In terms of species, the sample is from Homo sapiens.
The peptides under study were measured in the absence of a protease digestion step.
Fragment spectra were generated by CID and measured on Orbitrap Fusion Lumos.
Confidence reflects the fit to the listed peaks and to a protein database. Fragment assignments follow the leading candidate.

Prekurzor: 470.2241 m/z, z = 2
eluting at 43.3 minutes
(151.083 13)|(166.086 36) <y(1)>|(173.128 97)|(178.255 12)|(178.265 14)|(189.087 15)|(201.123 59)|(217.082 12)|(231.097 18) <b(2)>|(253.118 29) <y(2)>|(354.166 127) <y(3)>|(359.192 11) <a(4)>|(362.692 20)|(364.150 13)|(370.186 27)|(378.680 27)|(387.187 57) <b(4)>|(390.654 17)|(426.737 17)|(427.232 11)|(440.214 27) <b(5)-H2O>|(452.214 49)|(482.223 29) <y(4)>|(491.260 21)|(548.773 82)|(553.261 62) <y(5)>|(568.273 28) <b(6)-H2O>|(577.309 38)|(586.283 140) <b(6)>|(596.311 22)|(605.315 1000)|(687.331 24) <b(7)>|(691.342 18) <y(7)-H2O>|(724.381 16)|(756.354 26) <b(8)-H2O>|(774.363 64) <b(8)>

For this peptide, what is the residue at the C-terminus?
It is phenylalanine (F).

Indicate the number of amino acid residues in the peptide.
It contains 9 residues.

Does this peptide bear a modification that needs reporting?
No modification to report.

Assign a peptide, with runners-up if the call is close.
- TEGVAQTSF (0.85)
- EKEAQTSF (0.10)
The fragments do not clearly separate these candidates.

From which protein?
HLA class II histocompatibility antigen, DO alpha chain (HLA-DOA, P06340), residues 155 to 163.